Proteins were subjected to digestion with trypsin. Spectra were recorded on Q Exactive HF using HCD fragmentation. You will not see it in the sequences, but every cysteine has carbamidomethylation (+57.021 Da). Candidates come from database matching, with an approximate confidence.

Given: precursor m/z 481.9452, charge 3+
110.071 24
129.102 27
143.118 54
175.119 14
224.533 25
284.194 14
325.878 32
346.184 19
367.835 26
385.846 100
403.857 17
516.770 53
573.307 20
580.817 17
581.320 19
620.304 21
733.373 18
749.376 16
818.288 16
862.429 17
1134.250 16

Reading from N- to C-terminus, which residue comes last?
Arginine [R].

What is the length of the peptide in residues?
Number of residues: 13.

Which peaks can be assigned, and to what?
175.12 -> y1 +R, 346.18 -> y3 +GN, 620.30 -> y5 +HH, 862.43 -> y7 +EI, 516.77 -> y9^2 +GL, 573.31 -> y10^2 +I, 110.07 -> H immonium

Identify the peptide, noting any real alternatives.
  KGIIGLEIHHGNR: 99%

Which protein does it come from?
Large ribosomal subunit protein uL6 alpha-beta domain-containing protein (SMACR_04274, A0A8S9A2S4), residues 50 to 62.